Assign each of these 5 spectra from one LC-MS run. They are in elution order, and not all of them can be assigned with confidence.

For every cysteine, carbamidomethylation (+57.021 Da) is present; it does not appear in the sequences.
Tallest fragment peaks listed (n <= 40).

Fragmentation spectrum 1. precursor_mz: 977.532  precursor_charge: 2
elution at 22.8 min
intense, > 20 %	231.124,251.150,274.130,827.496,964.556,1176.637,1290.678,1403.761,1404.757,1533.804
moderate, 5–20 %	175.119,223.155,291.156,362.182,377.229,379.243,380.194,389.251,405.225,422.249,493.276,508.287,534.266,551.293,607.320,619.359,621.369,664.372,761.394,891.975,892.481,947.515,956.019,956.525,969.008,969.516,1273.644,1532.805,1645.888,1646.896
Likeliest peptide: [Carbamyl]-KHLEINPDHPIVETLR
Confidence: very high
Lower-ranked matches: none in contention
Mods: carbamylation on the N-terminus
Elemental formula: C86H140N26O26
Calculated monoisotopic mass: 1953.0432 Da
Precursor neutral mass: 1953.049 Da
Order not shown by the fragments: P7-D8, P10-E13, T14-L15
Ion assignments: 964.56 (y8+); 1176.64 (y10+); 827.50 (y7+); 1290.68 (y11+); 251.15 (internal HL); 1404.76 (y12+ 13C); 1403.76 (y12+); 1533.80 (y13+ 13C); 1532.81 (y13+); 175.12 (y1+); 380.19 (internal HLE); 892.48 (y15++ 13C); 389.25 (y3+); 1646.90 (y14+ 13C); 534.27 (b4-NH3+); 969.52 (precursor-NH3++ 13C); 362.18 (internal HLE-H2O); 551.29 (b4+); 1645.89 (y14+); 405.23 (b3-NH3+); 422.25 (b3+); 291.16 (b2-H2O+); 891.98 (y15++); 493.28 (internal HLEI); 223.16 (internal HL-CO); 969.01 (precursor-NH3++); 664.37 (b5+); 761.39 (b6-NH3+); 1273.64 (y11-NH3+)

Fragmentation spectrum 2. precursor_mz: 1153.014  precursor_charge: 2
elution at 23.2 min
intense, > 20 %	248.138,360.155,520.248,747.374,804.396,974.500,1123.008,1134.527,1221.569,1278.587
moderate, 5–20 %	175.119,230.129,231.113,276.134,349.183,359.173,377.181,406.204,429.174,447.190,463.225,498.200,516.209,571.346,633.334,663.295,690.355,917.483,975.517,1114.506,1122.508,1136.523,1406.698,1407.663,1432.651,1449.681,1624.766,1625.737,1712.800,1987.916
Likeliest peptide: QFTSSSSMK[Carbamyl]GSCGIGGGIGGGSSR
Confidence: very high
Lower-ranked matches: none in contention
Mods: carbamylation on K9
Elemental formula: C90H149N31O36S2
Calculated monoisotopic mass: 2304.0223 Da
Precursor neutral mass: 2304.013 Da
Order not shown by the fragments: Q1-F2, S4-M8
Ion assignments: 1278.59 (y15+); 804.40 (y10+); 520.25 (y6+); 974.50 (y12+); 747.37 (y9+); 1134.53 (y13+); 360.16 (b3-NH3+); 1221.57 (y14+); 248.14 (a2+); 463.23 (y5+); 1449.68 (y16+); 175.12 (y1+); 276.13 (b2+); 690.36 (y8+); 1432.65 (y16-NH3+); 377.18 (b3+); 406.20 (y4+); 447.19 (b4-NH3+); 359.17 (b3-H2O+); 633.33 (y7+); 917.48 (y11+); 349.18 (y3+)

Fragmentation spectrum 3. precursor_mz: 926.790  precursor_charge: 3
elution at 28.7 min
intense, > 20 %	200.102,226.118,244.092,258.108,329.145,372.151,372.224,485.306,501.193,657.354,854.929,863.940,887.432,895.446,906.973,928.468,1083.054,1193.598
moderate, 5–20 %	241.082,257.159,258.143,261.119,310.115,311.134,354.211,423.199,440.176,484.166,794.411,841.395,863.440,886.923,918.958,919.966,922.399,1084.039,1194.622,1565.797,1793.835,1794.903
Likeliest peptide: [Carbamyl]-EAQELSQNSAIKQDAQSLHGDIPQK
Confidence: high
Lower-ranked matches: none in contention
Mods: carbamylation on the N-terminus
Elemental formula: C115H188N36O44
Calculated monoisotopic mass: 2777.3580 Da
Precursor neutral mass: 2777.348 Da
Order not shown by the fragments: E1-A2, S6-L18, G20-D21, P23-K25
Ion assignments: 372.22 (y3+); 501.19 (b4+); 329.15 (internal AQE); 485.31 (y4+); 372.15 (b3+); 244.09 (b2+); 1083.05 (y20++); 657.35 (y6+); 794.41 (y7+); 258.14 (y2-NH3+); 484.17 (b4-NH3+); 423.20 (internal LHGD); 311.13 (internal AQE-H2O); 310.12 (internal HGD); 257.16 (y2-H2O+); 354.21 (y3-H2O+)

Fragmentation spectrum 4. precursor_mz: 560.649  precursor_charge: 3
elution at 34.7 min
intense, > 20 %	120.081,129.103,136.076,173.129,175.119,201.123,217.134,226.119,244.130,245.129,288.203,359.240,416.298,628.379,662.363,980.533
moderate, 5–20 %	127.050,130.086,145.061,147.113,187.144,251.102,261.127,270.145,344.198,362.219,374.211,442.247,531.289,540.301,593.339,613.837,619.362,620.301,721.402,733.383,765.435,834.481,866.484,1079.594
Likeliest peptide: [Carbamyl]-TVLPFVNTHPDKLR
Confidence: very high
Lower-ranked matches: none in contention
Mods: carbamylation on the N-terminus
Elemental formula: C76H122N22O21
Calculated monoisotopic mass: 1678.9155 Da
Precursor neutral mass: 1678.925 Da
Order not shown by the fragments: P10-D11
Ion assignments: 226.12 (b2-H2O+); 628.38 (y5+); 175.12 (y1+); 245.13 (internal PF); 288.20 (y2+); 217.13 (internal PF-CO); 662.36 (y11++); 120.08 (immonium F); 416.30 (y3+); 244.13 (b2+); 980.53 (y8+); 765.44 (y6+); 613.84 (y10++); 866.48 (y7+); 540.30 (y9++); 1079.59 (y9+); 145.06 (b1+); 344.20 (internal PFV)

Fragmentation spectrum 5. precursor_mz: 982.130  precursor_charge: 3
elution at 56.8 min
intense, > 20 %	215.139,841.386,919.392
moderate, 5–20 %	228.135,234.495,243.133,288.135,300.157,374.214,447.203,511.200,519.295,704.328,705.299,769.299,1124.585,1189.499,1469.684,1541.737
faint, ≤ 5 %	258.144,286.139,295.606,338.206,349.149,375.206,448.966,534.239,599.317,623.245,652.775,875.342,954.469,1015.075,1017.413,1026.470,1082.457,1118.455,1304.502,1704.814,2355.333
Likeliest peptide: EILNFFQ[Deamidated]GYQYATEDGLIHTNDQAR
Confidence: moderate
Lower-ranked matches: EILNFFQGYQYATEDGLIHTNDQAR via the M+1 peak [very low]
The 1 Da shift has two readings: isotope or deamidation.
Precursor neutral mass: 2943.368 Da
Ion assignments (top candidate): 841.39 (y7+); 215.14 (a2+); 374.21 (y3+); 243.13 (b2+); 704.33 (y6+); 1469.68 (y13+); 1124.59 (y10+); 1026.47 (y18++); 599.32 (b5-H2O+); 349.15 (internal GYQ); 286.14 (internal DGL); 954.47 (y8+); 338.21 (b3-H2O+)

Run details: Origin (species): Homo sapiens. Sample conditions: material: lung tissue; clinical group: lung squamous cell carcinoma tumor; method: label-free LC-MS/MS, Q Exactive, basic reversed-phase fractionation; fraction: bRPLC fraction 06. Protein digestion was performed with trypsin. Precursors were fragmented using HCD.